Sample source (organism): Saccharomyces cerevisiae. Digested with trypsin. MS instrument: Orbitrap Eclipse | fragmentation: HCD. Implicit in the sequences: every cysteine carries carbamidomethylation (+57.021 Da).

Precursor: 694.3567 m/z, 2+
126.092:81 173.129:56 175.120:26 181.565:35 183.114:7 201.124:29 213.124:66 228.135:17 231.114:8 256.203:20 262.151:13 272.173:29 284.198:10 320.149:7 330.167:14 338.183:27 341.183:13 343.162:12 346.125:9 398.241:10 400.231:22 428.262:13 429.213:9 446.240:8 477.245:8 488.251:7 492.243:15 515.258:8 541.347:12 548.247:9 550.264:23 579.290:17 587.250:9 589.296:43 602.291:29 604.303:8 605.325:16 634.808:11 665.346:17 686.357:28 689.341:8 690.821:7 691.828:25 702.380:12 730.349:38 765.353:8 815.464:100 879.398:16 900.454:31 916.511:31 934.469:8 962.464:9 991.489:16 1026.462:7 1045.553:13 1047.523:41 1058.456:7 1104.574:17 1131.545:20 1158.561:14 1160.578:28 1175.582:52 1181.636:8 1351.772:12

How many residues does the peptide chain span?
Its length is 12 residues.

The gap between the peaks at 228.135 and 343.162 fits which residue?
The match is aspartate (D): gap 115.027, residue mass 115.027.

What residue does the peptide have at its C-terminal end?
Arginine, i.e. R.

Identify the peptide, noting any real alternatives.
LNDETPIITSER (99%)

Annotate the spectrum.
- y1, 175.120
- y4, 492.243
- y5, 605.325
- y7, 815.464
- y8, 916.511
- y9, 1045.553
- y10, 1160.578
- b2, 228.135
- b3, 343.162